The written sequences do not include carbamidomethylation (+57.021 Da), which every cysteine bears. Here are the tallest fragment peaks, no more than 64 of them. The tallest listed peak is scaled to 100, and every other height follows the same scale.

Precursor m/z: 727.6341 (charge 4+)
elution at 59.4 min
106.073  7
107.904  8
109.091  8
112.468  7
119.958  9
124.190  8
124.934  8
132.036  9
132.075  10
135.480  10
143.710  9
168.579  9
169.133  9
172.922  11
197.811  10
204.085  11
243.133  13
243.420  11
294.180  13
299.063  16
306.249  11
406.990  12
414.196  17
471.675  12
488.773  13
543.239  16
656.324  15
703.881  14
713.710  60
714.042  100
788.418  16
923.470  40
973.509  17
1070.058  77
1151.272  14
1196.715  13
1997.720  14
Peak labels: 788.418: y7, 923.470: y16++, 1070.058: y19++ +PPV, 713.710: y19+++, 243.133: b2 +IE, 543.239: b5 +DAN, 656.324: b6 +L, 294.180: PPV internal, 414.196: DANL internal, 714.042: y19+++ M+1
Suggested sequence: IEDANLIPPVPDDKFQDLVDAVRAEK, toss-up, 60%
Measured neutral mass: 2906.507 Da

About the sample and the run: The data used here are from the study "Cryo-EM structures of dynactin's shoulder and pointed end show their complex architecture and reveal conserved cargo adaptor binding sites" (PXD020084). The sample was sourced from Homo sapiens. Structural study of the dynactin complex combining cryo-EM with crosslinking mass spectrometry to build models of the shoulder and pointed end. Purified dynactin was crosslinked with BS3, digested, and crosslinked peptides were enriched by strong cation exchange and size exclusion chromatography fractionation before LC-MS/MS; crosslinks support subunit assignment. Conditions of this sample: run type: fraction series; material: purified dynactin complex from brain; treatment: BS3 crosslinking; dose: 1.5 mM BS3; time: 2 hours crosslinking at 4 °C; extract: peptide size exclusion crosslink enrichment; fraction: SEC fraction 9. Peptides were generated by digestion with trypsin. Instrument of acquisition: Orbitrap Fusion Lumos.